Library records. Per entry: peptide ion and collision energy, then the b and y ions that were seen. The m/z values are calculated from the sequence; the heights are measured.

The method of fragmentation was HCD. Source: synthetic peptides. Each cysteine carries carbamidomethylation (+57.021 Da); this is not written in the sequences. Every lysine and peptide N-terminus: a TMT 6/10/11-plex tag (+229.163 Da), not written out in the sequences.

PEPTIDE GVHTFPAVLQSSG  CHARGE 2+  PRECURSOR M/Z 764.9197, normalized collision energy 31
163.0713 5 y2
250.1034 4 y3
378.1619 8 y4
434.7476 13 b6²⁺
470.2661 100 b7²⁺
491.2460 5 y5
519.8004 92 b8²⁺
523.3190 16 b3
576.3423 32 b9²⁺
590.3144 1 y6
624.3667 24 b4
640.3716 14 b10²⁺
683.8876 4 b11²⁺
727.4037 6 b12²⁺
758.4043 7 y8
771.4351 64 b5
868.4879 2 b6
939.5250 17 b7
1038.5934 25 b8
1151.6775 14 b9
1279.7361 1 b10

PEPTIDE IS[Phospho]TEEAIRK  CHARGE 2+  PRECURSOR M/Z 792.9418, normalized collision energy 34
343.2543 91 b1
358.7527 8 y4²⁺
376.2757 100 y1
423.2740 16 y5²⁺
487.7953 4 y6²⁺
510.2526 5 b2
532.3768 13 y2
538.3191 19 y7²⁺
605.3076 6 b8²⁺
621.8182 6 y8²⁺
645.4609 8 y3
716.4980 40 y4
740.3429 4 b4
845.5406 34 y5
869.3855 4 b5
974.5832 16 y6
1075.6309 35 y7

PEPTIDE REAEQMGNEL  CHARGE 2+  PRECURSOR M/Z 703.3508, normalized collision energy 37
132.1019 13 y1
261.1445 4 y2
386.2713 9 b1
422.2297 41 b5²⁺
487.7500 17 b6²⁺
515.3139 6 b2
516.2607 48 b7²⁺
573.2822 100 b8²⁺
586.3510 7 b3
637.8035 65 b9²⁺
715.3936 25 b4
843.4522 27 b5
974.4927 11 b6
1031.5142 19 b7
1145.5571 25 b8

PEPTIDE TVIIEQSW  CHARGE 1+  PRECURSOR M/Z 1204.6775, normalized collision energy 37
205.0972 2 y1
292.1292 2 y2
331.2179 51 b1
430.2863 100 b2
543.3704 96 b3
656.4544 34 b4
785.4970 28 b5
913.5556 9 b6
1000.5876 1 b7